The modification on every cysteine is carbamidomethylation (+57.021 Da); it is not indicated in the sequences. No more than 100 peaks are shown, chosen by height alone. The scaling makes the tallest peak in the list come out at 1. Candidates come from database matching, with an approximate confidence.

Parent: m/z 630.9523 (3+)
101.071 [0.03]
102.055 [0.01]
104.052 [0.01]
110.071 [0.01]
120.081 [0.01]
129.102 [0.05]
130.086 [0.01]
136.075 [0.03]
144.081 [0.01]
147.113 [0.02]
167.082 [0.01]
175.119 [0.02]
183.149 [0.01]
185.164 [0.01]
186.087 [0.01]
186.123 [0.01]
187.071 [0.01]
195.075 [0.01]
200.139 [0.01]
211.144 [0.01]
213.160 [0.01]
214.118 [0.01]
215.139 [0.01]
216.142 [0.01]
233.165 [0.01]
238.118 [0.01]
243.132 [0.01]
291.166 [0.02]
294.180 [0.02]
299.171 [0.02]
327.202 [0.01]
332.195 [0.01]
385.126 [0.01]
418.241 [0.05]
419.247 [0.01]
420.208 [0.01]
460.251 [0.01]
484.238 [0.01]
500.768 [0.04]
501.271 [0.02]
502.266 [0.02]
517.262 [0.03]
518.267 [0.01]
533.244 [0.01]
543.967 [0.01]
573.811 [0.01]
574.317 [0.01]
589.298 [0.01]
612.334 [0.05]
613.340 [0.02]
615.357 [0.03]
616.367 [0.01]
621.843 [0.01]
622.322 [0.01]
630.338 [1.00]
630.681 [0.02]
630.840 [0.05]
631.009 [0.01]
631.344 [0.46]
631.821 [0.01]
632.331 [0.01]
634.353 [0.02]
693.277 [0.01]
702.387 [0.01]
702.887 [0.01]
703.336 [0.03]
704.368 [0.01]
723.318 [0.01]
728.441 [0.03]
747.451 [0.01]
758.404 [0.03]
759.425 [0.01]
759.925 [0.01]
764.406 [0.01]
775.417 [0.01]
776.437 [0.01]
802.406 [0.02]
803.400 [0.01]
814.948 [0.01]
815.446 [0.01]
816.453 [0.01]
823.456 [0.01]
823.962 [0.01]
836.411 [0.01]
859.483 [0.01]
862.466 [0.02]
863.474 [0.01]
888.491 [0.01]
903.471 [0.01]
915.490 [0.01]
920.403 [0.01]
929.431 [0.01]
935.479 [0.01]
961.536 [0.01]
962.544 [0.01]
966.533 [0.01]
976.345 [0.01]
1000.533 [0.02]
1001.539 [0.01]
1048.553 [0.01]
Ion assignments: 101.07 = Q immonium, 102.06 = E immonium, 104.05 = M immonium, 129.10 = y1-H2O, 130.09 = y1-NH3, 147.11 = y1, 186.12 = y2-H2O, 332.20 = y4, 460.25 = y6, 589.30 = y7, 703.34 = y8, 802.41 = y9, 915.49 = y10
Candidate: VDGDDAMSGQLVNEGAGAGK, fairly confident, 90%
Elemental formula: C75H123N23O32S; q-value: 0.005; Precursor neutral mass: 1889.835 Da; Residues the ladder does not order: V1-Q10, G15-A16, G17-G19
Looks chimeric with: LVPHQEAPTNICWGDR (3+, m/z 631.64): 175.12 = y1, 213.16 = b2, 533.24 = y4, 693.28 = y5, 704.37 = b6, 920.40 = y7

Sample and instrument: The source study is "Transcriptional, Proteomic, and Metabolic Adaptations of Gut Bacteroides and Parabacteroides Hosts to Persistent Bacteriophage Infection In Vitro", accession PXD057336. Protein cleavage by trypsin. Instrument and fragmentation method: Orbitrap Exploris 480, HCD.